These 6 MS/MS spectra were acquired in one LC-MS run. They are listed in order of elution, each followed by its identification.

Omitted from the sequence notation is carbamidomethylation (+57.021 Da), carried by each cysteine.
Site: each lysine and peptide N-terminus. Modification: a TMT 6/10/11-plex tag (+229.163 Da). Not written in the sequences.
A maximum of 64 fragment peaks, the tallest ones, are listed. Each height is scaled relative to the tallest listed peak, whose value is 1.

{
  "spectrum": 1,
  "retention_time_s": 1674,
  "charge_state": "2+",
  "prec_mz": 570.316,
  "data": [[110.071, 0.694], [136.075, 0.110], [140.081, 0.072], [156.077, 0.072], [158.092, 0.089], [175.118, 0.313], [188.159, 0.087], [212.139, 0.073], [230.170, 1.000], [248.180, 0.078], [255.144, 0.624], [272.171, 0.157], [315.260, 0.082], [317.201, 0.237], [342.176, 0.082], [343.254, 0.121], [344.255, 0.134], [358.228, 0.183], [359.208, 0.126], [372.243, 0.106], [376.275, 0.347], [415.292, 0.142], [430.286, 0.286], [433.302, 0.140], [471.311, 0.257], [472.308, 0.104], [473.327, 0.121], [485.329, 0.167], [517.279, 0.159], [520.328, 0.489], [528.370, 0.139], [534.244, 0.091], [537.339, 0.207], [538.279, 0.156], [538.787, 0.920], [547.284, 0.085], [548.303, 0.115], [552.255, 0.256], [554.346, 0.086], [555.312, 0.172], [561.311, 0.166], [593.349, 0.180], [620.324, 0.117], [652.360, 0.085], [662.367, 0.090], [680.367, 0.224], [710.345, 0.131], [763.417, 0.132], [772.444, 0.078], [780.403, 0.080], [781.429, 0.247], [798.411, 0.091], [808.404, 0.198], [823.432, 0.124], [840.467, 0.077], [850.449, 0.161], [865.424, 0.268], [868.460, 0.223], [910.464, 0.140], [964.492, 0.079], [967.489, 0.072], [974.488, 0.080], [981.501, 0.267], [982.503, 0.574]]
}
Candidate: SLYSTSPR
Confidence: 0.99
Chemical formula: C47[13C]4H83N12[15N]O16; Intensity explained: 35%; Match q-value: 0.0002
Fragment annotation: 136.075 [Y immonium] | 158.092 [y1-NH3] | 175.118 [y1] | 230.170 [intact tag] | 255.144 [y2-NH3] | 272.171 [y2] | 317.201 [b1] | 342.176 [y3-NH3] | 430.286 [b2] | 547.284 [y5] | 561.311 [parent-H2O++] | 593.349 [b3] | 662.367 [b4-H2O] | 710.345 [y6] | 763.417 [b5-H2O] | 781.429 [b5] | 823.432 [y7] | 840.467 [a6] | 850.449 [b6-H2O] | 868.460 [b6]

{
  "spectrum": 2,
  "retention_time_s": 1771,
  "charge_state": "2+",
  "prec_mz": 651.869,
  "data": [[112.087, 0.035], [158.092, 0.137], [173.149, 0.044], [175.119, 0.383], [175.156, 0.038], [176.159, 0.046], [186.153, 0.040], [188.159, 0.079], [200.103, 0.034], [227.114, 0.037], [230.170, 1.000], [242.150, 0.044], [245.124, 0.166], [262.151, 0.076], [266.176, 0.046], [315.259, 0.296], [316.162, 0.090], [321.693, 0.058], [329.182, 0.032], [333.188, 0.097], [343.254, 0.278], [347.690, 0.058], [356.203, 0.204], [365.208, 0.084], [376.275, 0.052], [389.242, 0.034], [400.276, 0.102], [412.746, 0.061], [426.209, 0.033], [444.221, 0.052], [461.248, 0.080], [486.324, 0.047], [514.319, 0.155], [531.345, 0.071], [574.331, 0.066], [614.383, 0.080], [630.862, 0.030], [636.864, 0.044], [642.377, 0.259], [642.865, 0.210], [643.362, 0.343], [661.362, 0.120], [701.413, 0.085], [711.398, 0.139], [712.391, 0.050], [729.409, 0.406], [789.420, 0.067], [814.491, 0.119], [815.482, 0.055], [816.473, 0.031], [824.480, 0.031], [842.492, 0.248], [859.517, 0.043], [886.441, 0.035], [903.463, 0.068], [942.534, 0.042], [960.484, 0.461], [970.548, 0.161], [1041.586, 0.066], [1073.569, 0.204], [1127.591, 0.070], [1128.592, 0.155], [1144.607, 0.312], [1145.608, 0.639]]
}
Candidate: LGNQSLQASR
Confidence: 0.99
Chemical formula: C51[13C]4H96N17[15N]O18; Intensity explained: 68%; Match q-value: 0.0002; From protein: Ras-related protein Rab-31 (Rab31, Q921E2)
Fragment annotation: 112.087 [R-NH3 immonium] | 158.092 [y1-NH3] | 175.119 [y1] | 200.103 [int(QA)] | 230.170 [intact tag] | 242.150 [int(LQ)] | 245.124 [y2-NH3] | 262.151 [y2] | 315.259 [a1] | 316.162 [y3-NH3] | 329.182 [int(QSL)] | 333.188 [y3] | 343.254 [b1] | 400.276 [b2] | 444.221 [y4-NH3] | 461.248 [y4] | 486.324 [a3] | 514.319 [b3] | 574.331 [y5] | 614.383 [a4] | 642.377 [b4] | 642.865 [parent-H2O++] | 643.362 [parent-NH3++] | 661.362 [y6] | 701.413 [a5] | 711.398 [b5-H2O] | 729.409 [b5] | 789.420 [y7] | 824.480 [b6-H2O] | 842.492 [b6] | 886.441 [y8-NH3] | 903.463 [y8] | 960.484 [y9] | 970.548 [b7] | 1041.586 [b8]

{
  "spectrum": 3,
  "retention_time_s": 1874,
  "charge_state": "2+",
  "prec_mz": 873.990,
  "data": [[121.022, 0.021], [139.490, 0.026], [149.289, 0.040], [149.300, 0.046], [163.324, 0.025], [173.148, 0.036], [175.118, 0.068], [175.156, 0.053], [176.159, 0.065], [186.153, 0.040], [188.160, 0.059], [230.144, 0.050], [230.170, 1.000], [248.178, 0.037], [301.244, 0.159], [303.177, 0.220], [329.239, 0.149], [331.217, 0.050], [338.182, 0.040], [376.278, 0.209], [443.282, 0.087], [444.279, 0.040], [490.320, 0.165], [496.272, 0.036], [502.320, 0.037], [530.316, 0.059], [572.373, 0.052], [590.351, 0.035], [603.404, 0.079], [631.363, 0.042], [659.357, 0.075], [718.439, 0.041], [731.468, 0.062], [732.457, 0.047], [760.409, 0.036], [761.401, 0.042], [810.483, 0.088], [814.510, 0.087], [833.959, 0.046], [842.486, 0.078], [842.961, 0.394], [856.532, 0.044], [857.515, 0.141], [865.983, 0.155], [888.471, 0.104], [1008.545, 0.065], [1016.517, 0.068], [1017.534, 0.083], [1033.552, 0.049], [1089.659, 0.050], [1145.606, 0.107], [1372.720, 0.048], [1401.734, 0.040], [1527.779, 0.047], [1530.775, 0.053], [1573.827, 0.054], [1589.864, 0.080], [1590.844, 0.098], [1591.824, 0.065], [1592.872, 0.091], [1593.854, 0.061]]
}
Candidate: VNSETQQQLNK
Confidence: 0.99
Chemical formula: C68[13C]8H129N19[15N]2O25; Intensity explained: 44%; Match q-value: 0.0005
Fragment annotation: 230.170 [intact tag] | 301.244 [a1] | 329.239 [b1] | 376.278 [y1] | 443.282 [b2] | 490.320 [y2] | 502.320 [a3] | 530.316 [b3] | 603.404 [y3] | 631.363 [a4] | 659.357 [b4] | 731.468 [y4] | 760.409 [b5] | 842.486 [y5-NH3] | 888.471 [b6] | 1016.517 [b7] | 1401.734 [y10-NH3]

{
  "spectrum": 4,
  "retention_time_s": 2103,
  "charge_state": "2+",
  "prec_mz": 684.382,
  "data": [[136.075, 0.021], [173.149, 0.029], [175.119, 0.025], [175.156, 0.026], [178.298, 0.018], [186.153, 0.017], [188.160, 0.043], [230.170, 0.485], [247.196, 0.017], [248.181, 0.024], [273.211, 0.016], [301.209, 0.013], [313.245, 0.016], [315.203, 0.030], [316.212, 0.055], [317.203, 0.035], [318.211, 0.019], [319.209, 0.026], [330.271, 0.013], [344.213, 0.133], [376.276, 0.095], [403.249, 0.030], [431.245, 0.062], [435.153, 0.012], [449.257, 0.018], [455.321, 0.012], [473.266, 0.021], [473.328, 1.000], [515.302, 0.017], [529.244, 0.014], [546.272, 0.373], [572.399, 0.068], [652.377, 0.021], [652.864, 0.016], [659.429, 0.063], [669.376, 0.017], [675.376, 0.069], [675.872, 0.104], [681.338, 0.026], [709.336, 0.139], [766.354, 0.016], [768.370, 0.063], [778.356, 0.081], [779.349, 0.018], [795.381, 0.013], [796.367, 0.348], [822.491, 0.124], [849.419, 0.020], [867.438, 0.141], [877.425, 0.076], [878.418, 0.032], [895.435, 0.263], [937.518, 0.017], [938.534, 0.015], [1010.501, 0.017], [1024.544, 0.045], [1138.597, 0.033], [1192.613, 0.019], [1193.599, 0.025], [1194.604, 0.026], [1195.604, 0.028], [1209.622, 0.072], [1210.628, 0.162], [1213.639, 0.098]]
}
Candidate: NSDYSVPK
Confidence: 0.99
Chemical formula: C55[13C]8H100N12[15N]2O19; Intensity explained: 77%; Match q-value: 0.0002
Fragment annotation: 136.075 [Y immonium] | 230.170 [intact tag] | 344.213 [b1] | 376.276 [y1] | 403.249 [a2] | 431.245 [b2] | 455.321 [y2-H2O] | 473.328 [y2] | 529.244 [b3-NH3] | 546.272 [b3] | 572.399 [y3] | 659.429 [y4] | 675.376 [parent-H2O++] | 675.872 [parent-NH3++] | 681.338 [a4] | 709.336 [b4] | 768.370 [a5] | 778.356 [b5-H2O] | 796.367 [b5] | 822.491 [y5] | 867.438 [a6] | 877.425 [b6-H2O] | 895.435 [b6] | 937.518 [y6] | 1024.544 [y7]

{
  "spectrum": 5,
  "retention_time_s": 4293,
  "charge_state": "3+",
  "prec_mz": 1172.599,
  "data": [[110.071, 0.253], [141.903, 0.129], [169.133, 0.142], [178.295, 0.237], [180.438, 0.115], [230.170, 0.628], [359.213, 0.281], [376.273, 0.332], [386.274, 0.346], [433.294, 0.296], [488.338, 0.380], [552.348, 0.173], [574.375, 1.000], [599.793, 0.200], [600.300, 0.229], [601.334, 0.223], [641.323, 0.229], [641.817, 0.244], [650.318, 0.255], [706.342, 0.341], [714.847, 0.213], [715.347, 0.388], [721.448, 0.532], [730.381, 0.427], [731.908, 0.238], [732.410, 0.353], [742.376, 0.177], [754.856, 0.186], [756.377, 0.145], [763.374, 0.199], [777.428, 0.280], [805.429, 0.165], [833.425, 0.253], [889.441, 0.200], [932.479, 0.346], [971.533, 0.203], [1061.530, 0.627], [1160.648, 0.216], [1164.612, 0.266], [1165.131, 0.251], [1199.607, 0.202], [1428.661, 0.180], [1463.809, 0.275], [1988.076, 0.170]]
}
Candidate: GTETSQVEHTEPVAQTEPPEGTFLFPTK
Confidence: 0.90
Chemical formula: C151[13C]8H245N35[15N]2O52; Intensity explained: 55%; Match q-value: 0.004; From protein: DNA-directed RNA polymerase I subunit RPA34 (Polr1g, Q76KJ5)
Fragment annotation: 110.071 [H immonium] | 230.170 [intact tag] | 376.273 [y1] | 574.375 [y3] | 599.793 [b9++] | 600.300 [b9++ 13C] | 641.323 [b10-H2O++] | 641.817 [b10-NH3++] | 650.318 [b10++] | 706.342 [b11-NH3++] | 714.847 [b11++] | 721.448 [y4] | 731.908 [y11++] | 732.410 [y11++ 13C] | 754.856 [b12-NH3++] | 763.374 [b12++] | 833.425 [b6] | 932.479 [b7] | 1061.530 [b8] | 1428.661 [b11]

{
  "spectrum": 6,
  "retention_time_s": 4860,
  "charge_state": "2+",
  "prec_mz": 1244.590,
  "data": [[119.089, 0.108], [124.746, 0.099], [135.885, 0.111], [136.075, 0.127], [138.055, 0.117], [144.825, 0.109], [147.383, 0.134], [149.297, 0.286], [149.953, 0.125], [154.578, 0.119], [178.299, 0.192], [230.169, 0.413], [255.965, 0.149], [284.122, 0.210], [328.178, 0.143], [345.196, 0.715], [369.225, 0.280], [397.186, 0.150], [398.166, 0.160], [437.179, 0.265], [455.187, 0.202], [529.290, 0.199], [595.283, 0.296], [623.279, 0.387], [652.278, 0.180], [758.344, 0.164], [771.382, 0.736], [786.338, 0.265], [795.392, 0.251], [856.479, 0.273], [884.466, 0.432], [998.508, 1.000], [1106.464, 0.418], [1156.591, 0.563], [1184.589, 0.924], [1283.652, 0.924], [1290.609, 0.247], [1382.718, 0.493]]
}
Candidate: DPSQNINWVVPEGGGGPAYNGM
Confidence: 0.90
Chemical formula: C106[13C]4H163N28[15N]O35S; Intensity explained: 64%; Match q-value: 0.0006
Fragment annotation: 136.075 [Y immonium] | 230.169 [intact tag] | 284.122 [int(PEG)] | 345.196 [b1] | 398.166 [int(PEGGG)] | 455.187 [int(PEGGGG)] | 529.290 [b3] | 652.278 [y6] | 771.382 [b5] | 884.466 [b6] | 998.508 [b7] | 1106.464 [y12] | 1156.591 [a8] | 1184.589 [b8] | 1283.652 [b9] | 1382.718 [b10]

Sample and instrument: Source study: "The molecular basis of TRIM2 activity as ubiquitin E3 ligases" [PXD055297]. Species in the dataset: Homo sapiens and Mus musculus. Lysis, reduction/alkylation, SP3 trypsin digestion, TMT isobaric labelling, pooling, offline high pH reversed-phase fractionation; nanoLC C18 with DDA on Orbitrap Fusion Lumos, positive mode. The proteins had been digested by trypsin. Which fragmentation method? HCD.